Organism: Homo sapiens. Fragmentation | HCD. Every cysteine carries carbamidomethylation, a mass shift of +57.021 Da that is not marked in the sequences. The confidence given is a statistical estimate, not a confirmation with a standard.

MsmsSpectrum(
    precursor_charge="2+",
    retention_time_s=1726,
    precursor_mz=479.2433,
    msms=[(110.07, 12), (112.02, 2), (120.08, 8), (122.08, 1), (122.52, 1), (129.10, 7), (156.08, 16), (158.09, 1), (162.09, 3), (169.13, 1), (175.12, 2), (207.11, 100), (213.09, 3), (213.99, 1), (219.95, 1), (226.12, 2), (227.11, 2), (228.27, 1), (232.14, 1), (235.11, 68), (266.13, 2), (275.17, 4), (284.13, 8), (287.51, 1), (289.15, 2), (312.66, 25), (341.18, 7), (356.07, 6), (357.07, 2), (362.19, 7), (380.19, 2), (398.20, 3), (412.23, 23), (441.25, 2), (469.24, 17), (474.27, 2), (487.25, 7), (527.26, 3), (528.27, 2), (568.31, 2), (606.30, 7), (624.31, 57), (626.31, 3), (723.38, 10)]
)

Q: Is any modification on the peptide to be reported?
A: No.

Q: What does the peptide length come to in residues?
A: 9 residues in total.

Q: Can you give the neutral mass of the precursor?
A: The expression (m/z − 1.00728) × 2 evaluates to 956.472 Da.

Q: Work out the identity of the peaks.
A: y1 at 156.08 | y2 at 227.11 | y3 at 284.13 | y4 at 412.23 | y5 at 527.26 | y6 at 624.31 | y6 2+ at 312.66 | y7 at 723.38 | y7 2+ at 362.19 | b2 at 235.11 | y3-H2O at 266.13 | y6-H2O at 606.30 | a2 at 207.11 | int(PD) at 213.09 | int(PDK) at 341.18 | int(PDKG) at 398.20 | int(PDKGA) at 469.24 | imm(H) at 110.07 | imm(F) at 120.08

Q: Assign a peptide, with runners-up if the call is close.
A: SFVPDKGAH
How sure: 0.99
Competing matches: n/a